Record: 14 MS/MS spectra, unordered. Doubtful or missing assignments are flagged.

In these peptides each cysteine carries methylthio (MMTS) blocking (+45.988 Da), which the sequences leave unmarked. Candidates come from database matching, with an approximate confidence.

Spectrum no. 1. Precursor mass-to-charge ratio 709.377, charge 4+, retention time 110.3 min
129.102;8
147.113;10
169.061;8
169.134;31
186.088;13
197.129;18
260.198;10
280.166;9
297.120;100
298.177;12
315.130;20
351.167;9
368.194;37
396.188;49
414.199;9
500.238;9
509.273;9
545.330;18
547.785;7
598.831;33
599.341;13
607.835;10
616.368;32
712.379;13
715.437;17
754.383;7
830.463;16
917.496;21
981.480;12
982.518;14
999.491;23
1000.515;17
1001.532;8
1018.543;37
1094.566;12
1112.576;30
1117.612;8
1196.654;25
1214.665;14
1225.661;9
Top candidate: not identified

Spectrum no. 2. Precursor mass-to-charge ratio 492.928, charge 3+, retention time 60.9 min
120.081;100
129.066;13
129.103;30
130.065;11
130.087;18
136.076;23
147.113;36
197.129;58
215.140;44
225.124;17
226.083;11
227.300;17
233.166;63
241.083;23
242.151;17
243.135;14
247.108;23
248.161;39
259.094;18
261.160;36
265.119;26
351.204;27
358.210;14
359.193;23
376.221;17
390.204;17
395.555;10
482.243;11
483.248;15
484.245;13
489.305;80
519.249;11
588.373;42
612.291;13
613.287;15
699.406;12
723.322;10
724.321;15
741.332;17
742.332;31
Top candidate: FLEQ(+0.98)QNQVLQTK (toss-up); or FLEQQ(+0.98)NQVLQTK (long shot); or FLEQQN(+0.98)QVLQTK (long shot)
The doubt is over which residue is modified.
Labelled peaks, taking the likeliest candidate:
m/z 147.11: y1
m/z 248.16: y2
m/z 376.22: y3
m/z 489.31: y4
m/z 588.37: y5
m/z 261.16: b2
m/z 390.20: b3
m/z 519.25: b4
m/z 129.10: y1-H2O
m/z 130.09: y1-NH3
m/z 358.21: y3-H2O
m/z 359.19: y3-NH3
m/z 699.41: y6-NH3
m/z 233.17: a2
m/z 215.14: int LE-CO
m/z 225.12: int LE-H2O
m/z 241.08: int EQ(+0.98)-H2O
m/z 242.15: int LQ
m/z 243.14: int LE
m/z 259.09: int EQ(+0.98)
m/z 120.08: imm(F)

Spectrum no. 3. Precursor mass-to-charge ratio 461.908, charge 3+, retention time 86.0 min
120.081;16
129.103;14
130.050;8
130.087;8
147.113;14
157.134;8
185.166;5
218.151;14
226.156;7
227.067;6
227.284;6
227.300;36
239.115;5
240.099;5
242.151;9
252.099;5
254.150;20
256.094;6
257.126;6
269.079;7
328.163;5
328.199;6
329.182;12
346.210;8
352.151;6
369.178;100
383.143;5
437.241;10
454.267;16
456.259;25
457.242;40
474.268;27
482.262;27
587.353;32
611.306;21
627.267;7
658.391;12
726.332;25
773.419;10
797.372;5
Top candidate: (+26.02)-LNDLEDALQQAK (very likely)
Monoisotopic mass: 1382.7042 Da
Share of listed intensity explained: 77%
Bond coverage: 10 of 11
Source protein: Keratin, type II cytoskeletal 1 (KRT1, P04264)
Residues: 444-455
Labelled peaks:
m/z 147.11: y1
m/z 218.15: y2
m/z 346.21: y3
m/z 474.27: y4
m/z 587.35: y5
m/z 658.39: y6
m/z 773.42: y7
m/z 254.15: b2
m/z 369.18: b3
m/z 482.26: b4
m/z 611.31: b5
m/z 726.33: b6
m/z 797.37: b7
m/z 129.10: y1-H2O
m/z 130.09: y1-NH3
m/z 328.20: y3-H2O
m/z 329.18: y3-NH3
m/z 456.26: y4-H2O
m/z 457.24: y4-NH3
m/z 352.15: b3-NH3
m/z 226.16: a2
m/z 454.27: a4
m/z 242.15: int LQ
m/z 257.13: int QQ
m/z 328.16: int QQA

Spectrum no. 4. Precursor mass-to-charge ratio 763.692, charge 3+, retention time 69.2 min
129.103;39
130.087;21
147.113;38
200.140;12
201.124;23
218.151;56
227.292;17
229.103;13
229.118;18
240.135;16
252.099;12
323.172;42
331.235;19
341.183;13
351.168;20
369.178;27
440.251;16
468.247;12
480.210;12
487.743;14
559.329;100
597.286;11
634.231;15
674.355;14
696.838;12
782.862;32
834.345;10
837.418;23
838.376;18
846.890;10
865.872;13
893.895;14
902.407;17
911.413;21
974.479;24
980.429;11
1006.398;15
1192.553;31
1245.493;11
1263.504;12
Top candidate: VET(-18.01)GVEQGDTVSMHYDPMIAK (very likely)
Monoisotopic mass: 2288.0453 Da
Share of listed intensity explained: 81%
Bond coverage: 14 of 20
Labelled peaks:
m/z 147.11: y1
m/z 218.15: y2
m/z 331.24: y3
m/z 559.33: y5
m/z 674.36: y6
m/z 837.42: y7
m/z 974.48: y8
m/z 487.74: y8 2+
m/z 1192.55: y10
m/z 696.84: y12 2+
m/z 782.86: y14 2+
m/z 846.89: y15 2+
m/z 911.41: y16 2+
m/z 229.12: b2
m/z 369.18: b4
m/z 468.25: b5
m/z 597.29: b6
m/z 865.87: b16 2+
m/z 129.10: y1-H2O
m/z 130.09: y1-NH3
m/z 200.14: y2-H2O
m/z 838.38: y15-NH3 2+
m/z 902.41: y16-H2O 2+
m/z 351.17: b4-H2O
m/z 980.43: b10-H2O
m/z 201.12: a2
m/z 341.18: a4
m/z 440.25: a5
m/z 229.10: int PM
m/z 240.14: int T(-18.01)GV

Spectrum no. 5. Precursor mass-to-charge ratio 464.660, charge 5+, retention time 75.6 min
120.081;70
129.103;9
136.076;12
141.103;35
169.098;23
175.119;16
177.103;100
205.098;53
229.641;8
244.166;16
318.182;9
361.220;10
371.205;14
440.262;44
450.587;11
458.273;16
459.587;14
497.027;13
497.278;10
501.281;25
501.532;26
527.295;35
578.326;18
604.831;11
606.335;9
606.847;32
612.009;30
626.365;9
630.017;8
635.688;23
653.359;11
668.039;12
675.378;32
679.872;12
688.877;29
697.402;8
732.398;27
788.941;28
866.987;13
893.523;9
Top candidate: no reliable match

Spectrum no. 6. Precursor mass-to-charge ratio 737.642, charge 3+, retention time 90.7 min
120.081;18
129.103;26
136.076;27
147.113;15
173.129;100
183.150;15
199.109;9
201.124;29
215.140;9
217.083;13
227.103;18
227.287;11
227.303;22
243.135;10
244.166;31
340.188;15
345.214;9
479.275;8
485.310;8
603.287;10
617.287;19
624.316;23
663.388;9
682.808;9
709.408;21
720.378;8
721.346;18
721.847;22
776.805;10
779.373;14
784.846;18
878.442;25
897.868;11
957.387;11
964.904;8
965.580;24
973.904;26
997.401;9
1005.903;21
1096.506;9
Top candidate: SLSELEM(+15.99)FTEDGENMDTPK, carrying a sodium ion in place of a proton (+21.982 Da) at an undetermined site (long shot); or SLSELEMFTEDGENM(+15.99)DTPK with a sodium ion in place of a proton (+21.982 Da) (unlocalised) (long shot)
The doubt is over which residue is modified.
Labelled peaks, taking the likeliest candidate:
m/z 147.11: y1
m/z 244.17: y2
m/z 345.21: y3
m/z 776.81: y13 2+
m/z 897.87: y15 2+
m/z 1005.90: y17 2+
m/z 201.12: b2
m/z 129.10: y1-H2O
m/z 973.90: y17-CH4SO 2+
m/z 173.13: a2
m/z 120.08: imm(F)

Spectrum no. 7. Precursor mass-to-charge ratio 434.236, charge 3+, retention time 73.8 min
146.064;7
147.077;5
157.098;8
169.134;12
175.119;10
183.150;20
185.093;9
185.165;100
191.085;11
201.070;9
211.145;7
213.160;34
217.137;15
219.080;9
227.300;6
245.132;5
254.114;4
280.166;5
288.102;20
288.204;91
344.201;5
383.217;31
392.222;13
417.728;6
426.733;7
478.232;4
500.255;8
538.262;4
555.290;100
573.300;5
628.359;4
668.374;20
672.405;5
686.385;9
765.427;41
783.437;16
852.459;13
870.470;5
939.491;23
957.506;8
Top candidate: VIMSSPLST(-18.01)DLR (toss-up); or VIMSSPLS(-18.01)TDLR (long shot); or VIMSSPLSTD(-18.01)LR (long shot)
The doubt is over which residue is modified.
Source protein: Large ribosomal subunit protein uL24z (RPL26A, P51414)
Residues: 28-39
Labelled peaks, taking the likeliest candidate:
m/z 175.12: y1
m/z 288.20: y2
m/z 573.30: y5
m/z 686.39: y6
m/z 783.44: y7
m/z 392.22: y7 2+
m/z 870.47: y8
m/z 957.51: y9
m/z 213.16: b2
m/z 344.20: b3
m/z 555.29: y5-H2O
m/z 668.37: y6-H2O
m/z 765.43: y7-H2O
m/z 383.22: y7-H2O 2+
m/z 852.46: y8-H2O
m/z 426.73: y8-H2O 2+
m/z 939.49: y9-H2O
m/z 500.26: b5-H2O
m/z 185.17: a2
m/z 157.10: int SP-CO
m/z 183.15: int PL-CO
m/z 185.09: int SP
m/z 191.09: int MS-CO
m/z 201.07: int MS-H2O
m/z 211.15: int PL
m/z 217.14: int IM-CO
m/z 219.08: int MS
m/z 245.13: int IM

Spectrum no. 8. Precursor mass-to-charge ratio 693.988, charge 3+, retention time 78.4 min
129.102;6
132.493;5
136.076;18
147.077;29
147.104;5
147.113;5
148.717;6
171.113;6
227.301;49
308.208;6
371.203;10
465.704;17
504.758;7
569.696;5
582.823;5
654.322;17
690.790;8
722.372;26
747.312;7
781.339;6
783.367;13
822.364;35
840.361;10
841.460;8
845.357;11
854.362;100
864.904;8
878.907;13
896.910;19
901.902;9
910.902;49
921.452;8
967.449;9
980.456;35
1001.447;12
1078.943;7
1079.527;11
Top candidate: VDRPADEM(+15.99)AVEEPTEIIGA with a sodium ion in place of a proton (+21.982 Da) (unlocalised) (very likely)
Labelled peaks:
m/z 147.08: y2
m/z 980.46: y9
m/z 1079.53: y10
m/z 371.20: b3
m/z 654.32: b6
m/z 783.37: b7
m/z 465.70: b8 2+
m/z 1001.45: b9
m/z 690.79: b12 2+
m/z 854.36: b15 2+
m/z 910.90: b16 2+
m/z 967.45: b17 2+
m/z 845.36: b15-H2O 2+
m/z 901.90: b16-H2O 2+
m/z 171.11: int AV

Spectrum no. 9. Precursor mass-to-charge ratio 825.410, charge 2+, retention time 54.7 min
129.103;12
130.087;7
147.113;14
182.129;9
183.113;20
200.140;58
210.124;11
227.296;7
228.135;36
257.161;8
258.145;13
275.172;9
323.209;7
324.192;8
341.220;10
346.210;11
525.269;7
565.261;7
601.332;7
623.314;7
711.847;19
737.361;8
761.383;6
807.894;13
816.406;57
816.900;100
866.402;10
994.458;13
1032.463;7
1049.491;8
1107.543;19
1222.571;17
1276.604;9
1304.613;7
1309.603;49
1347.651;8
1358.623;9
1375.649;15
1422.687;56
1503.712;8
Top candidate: QVLSDLQENPSAAQK with a sodium ion in place of a proton (+21.982 Da) (unlocalised) (very likely)
Labelled peaks:
m/z 147.11: y1
m/z 275.17: y2
m/z 346.21: y3
m/z 601.33: y6
m/z 866.40: y8
m/z 994.46: y9
m/z 1107.54: y10
m/z 1222.57: y11
m/z 1309.60: y12
m/z 1422.69: y13
m/z 711.85: y13 2+
m/z 761.38: y14 2+
m/z 228.14: b2
m/z 341.22: b3
m/z 1049.49: b9
m/z 1304.61: b12
m/z 1375.65: b13
m/z 1503.71: b14
m/z 129.10: y1-H2O
m/z 130.09: y1-NH3
m/z 257.16: y2-H2O
m/z 258.15: y2-NH3
m/z 210.12: b2-H2O
m/z 323.21: b3-H2O
m/z 324.19: b3-NH3
m/z 525.27: b5-H2O
m/z 1032.46: b9-NH3
m/z 1358.62: b13-NH3
m/z 200.14: a2
m/z 1347.65: a13
m/z 816.41: parent-H2O 2+
m/z 816.90: parent-NH3 2+

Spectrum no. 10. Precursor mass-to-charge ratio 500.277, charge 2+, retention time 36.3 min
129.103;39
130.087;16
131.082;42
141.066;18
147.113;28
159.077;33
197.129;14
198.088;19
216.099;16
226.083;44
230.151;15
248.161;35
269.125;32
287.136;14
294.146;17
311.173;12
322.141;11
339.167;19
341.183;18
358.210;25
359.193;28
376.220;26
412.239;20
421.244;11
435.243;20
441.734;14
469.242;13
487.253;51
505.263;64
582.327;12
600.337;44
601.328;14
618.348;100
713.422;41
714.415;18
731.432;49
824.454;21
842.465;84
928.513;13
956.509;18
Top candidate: no peptide assigned

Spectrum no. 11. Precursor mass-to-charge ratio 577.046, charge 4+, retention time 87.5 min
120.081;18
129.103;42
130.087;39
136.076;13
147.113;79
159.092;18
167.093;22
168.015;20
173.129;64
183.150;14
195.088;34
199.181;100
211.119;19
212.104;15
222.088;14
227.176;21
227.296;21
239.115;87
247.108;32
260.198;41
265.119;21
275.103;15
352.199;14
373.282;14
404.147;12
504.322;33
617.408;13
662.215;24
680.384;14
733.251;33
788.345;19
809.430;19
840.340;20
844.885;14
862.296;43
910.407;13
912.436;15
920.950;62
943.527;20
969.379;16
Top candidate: IITHPNFNGNTLDNDIMLIK and a sodium ion in place of a proton (+21.982 Da), position not fixed by the fragments (toss-up)
Labelled peaks:
m/z 147.11: y1
m/z 260.20: y2
m/z 373.28: y3
m/z 504.32: y4
m/z 617.41: y5
m/z 920.95: y16 2+
m/z 227.18: b2
m/z 844.89: b15 2+
m/z 129.10: y1-H2O
m/z 130.09: y1-NH3
m/z 912.44: y16-NH3 2+
m/z 199.18: a2
m/z 352.20: int ITH
m/z 120.08: imm(F)

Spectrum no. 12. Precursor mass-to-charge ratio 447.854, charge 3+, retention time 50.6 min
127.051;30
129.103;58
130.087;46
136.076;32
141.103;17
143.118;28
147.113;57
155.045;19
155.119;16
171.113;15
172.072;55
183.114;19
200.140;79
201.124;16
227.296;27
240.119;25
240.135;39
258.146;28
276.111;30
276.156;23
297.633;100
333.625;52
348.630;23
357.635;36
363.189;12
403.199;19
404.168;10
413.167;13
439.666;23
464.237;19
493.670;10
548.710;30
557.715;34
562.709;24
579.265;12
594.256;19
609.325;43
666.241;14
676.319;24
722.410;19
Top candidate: NIGLDDPDTSEK with a calcium ion in place of two protons (+37.947 Da); the site is not settled (very likely)
Source protein: Acetyl-CoA carboxylase 1 (ACC1, Q38970)
Residues: 1113-1124
Labelled peaks:
m/z 147.11: y1
m/z 276.16: y2
m/z 363.19: y3
m/z 464.24: y4
m/z 579.27: y5
m/z 676.32: y6
m/z 557.72: y10 2+
m/z 666.24: b6
m/z 129.10: y1-H2O
m/z 130.09: y1-NH3
m/z 258.15: y2-H2O
m/z 548.71: y10-H2O 2+
m/z 200.14: a2

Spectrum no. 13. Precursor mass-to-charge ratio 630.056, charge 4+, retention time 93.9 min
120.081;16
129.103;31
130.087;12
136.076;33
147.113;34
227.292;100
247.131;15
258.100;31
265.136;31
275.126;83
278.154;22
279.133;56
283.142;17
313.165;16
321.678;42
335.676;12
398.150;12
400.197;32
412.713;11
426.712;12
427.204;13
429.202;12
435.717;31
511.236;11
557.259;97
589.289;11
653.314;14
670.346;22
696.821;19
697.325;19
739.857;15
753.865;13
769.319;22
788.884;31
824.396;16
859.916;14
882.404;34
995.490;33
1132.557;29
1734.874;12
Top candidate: HHPGQIEAAAIMEHILDGS(-18.01)SYMK (long shot); or HHPGQIEAAAIMEHILDGSS(-18.01)YMK (long shot); or HHPGQIEAAAIMEHILD(-18.01)GSSYMK (long shot)
The doubt is over which residue is modified.
Labelled peaks, taking the likeliest candidate:
m/z 147.11: y1
m/z 278.15: y2
m/z 769.32: y7
m/z 882.40: y8
m/z 995.49: y9
m/z 1132.56: y10
m/z 696.82: y12 2+
m/z 788.88: y14 2+
m/z 824.40: y15 2+
m/z 859.92: y16 2+
m/z 275.13: b2
m/z 429.20: b4
m/z 557.26: b5
m/z 279.13: b5 2+
m/z 670.35: b6
m/z 335.68: b6 2+
m/z 400.20: b7 2+
m/z 435.72: b8 2+
m/z 129.10: y1-H2O
m/z 130.09: y1-NH3
m/z 653.31: b6-NH3
m/z 426.71: b8-H2O 2+
m/z 427.20: b8-NH3 2+
m/z 247.13: a2
m/z 283.14: int PGQ
m/z 398.15: int MEH
m/z 511.24: int IMEH
m/z 136.08: imm(Y)
m/z 697.33: y12 2+ M+1

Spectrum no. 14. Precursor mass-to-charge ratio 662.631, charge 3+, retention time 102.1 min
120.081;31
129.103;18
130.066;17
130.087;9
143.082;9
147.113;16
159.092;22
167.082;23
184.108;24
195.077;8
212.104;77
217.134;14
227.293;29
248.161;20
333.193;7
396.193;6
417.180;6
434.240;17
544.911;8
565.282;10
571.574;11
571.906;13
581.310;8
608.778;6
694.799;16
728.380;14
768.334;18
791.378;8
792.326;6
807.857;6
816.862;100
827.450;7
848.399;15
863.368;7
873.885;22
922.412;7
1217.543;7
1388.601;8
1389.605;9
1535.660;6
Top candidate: none found

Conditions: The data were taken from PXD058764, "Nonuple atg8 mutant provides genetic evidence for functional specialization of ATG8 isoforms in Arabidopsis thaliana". The sample was sourced from Arabidopsis thaliana. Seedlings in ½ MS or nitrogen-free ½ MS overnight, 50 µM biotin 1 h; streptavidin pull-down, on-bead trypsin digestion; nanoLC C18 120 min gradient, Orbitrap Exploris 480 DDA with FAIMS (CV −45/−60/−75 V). Sample details: strain: Col-0; material: seedlings, 7-day-old; extract: streptavidin pull-down of biotinylated proteins, on-bead trypsin digest. Protein digestion was performed with trypsin. The instrument was Orbitrap Exploris 480, and the fragmentation method was HCD.